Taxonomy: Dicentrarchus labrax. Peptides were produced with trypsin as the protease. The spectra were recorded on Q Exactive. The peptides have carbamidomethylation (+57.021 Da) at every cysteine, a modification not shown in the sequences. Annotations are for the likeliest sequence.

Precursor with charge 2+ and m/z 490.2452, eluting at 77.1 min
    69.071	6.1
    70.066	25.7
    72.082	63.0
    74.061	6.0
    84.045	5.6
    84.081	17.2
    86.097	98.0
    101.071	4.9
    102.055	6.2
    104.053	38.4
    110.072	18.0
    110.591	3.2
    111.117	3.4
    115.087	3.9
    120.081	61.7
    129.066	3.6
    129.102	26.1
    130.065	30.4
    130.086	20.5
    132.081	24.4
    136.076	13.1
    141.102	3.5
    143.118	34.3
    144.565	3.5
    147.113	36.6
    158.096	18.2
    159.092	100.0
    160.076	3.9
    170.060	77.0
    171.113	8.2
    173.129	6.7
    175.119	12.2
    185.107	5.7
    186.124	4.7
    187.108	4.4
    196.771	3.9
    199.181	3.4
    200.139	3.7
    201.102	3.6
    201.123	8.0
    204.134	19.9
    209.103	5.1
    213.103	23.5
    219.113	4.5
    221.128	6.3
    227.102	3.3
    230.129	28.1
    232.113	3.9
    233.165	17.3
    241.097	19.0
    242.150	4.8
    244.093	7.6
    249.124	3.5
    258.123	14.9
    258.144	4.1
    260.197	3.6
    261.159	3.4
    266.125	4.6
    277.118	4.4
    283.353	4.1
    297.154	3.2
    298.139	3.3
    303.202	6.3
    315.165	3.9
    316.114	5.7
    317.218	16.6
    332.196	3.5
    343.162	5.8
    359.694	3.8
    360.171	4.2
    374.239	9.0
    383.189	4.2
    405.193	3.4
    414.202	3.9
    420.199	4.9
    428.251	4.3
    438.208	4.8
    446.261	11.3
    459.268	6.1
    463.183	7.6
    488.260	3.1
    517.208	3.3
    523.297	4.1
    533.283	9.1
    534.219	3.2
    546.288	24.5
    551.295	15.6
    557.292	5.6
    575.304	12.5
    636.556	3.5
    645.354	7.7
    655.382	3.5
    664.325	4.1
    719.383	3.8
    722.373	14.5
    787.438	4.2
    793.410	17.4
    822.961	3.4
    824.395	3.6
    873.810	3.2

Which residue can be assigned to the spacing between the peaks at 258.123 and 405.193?
Observed difference: 147.070. Matching residue: phenylalanine (F). Residue mass: 147.068.

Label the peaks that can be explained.
- immonium E-18, 84.045
- immonium K-17, 84.081
- immonium L/I, 86.097
- immonium E, 102.055
- immonium F, 120.081
- y1-18, 129.102
- y1-17, 130.086
- y1, 147.113
- immonium W, 159.092
- a2, 230.129
- b2, 258.123
- y2, 260.197
- internal-EEG, 316.114
- y3, 317.218
- b3, 405.193
- y4-18, 428.251
- y4, 446.261
- internal-FEEG, 463.183
- y5-18, 557.292
- y5, 575.304
- y6, 722.373
- y7, 793.410

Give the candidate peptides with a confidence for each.
WAFEEGIK [90%]
Further peaks fit a co-eluting peptide: AHGATIMAAVGDAVGK/3 at m/z 490.26, with y2 204.134, b2 209.103, b3 266.125, y3 303.202, y4 374.239, b5 438.208, y6 546.288, b6 551.295, y7 645.354